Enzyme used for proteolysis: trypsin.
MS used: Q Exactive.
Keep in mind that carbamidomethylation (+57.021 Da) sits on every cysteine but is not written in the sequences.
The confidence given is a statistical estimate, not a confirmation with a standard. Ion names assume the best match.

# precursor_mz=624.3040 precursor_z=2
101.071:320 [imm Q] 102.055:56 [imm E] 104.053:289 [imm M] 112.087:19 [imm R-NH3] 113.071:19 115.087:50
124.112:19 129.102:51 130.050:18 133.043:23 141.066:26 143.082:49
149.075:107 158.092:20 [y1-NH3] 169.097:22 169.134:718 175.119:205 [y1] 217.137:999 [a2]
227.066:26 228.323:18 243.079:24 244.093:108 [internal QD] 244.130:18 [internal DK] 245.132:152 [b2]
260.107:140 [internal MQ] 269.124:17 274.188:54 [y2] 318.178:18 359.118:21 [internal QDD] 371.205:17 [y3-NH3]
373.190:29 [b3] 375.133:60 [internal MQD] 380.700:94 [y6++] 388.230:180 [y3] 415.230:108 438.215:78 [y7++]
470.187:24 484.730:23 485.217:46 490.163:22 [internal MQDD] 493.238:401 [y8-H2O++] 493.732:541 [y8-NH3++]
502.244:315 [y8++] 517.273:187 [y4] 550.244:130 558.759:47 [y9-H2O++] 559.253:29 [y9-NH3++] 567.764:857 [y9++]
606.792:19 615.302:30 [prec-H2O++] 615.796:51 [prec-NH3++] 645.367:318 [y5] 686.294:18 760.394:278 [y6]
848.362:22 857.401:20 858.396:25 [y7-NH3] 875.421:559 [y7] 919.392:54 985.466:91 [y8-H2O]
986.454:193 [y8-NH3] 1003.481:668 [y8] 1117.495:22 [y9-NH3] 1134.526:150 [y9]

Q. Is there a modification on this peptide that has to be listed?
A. Modifications to report: none.

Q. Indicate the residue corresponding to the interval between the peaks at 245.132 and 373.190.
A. Difference 128.058, in line with glutamine (Q) (residue mass 128.059).

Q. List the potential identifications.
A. IMQDDKENVR (confidence 0.99)

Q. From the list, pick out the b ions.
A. b2 and b3.